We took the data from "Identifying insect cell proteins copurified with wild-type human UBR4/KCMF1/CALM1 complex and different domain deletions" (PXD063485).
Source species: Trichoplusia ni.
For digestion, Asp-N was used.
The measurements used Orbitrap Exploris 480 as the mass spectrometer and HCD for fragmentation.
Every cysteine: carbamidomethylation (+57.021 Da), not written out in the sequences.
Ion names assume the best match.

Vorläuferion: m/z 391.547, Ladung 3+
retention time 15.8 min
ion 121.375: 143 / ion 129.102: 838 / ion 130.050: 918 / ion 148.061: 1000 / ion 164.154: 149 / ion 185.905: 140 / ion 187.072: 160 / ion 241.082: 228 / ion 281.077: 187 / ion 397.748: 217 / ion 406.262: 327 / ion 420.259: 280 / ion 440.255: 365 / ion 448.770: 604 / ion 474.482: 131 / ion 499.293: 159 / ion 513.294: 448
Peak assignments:
148.061 → y1+
129.102 → b2++
420.259 → b7++
448.770 → b8++
513.294 → b9++
130.050 → y1-H2O+
440.255 → b8-NH3++
187.072 → int GE
Proposed peptide: KKSREPLGEE
Est. probability: 0.90
Lower-ranked matches: nothing close
Molecular formula: C49H85N15O18 | Intensity explained: 73% | Source protein: Fibrosin-1-like protein isoform X1 (LOC113498910, A0A7E5W377) | Position in protein: 53-62 | Organism: Trichoplusia ni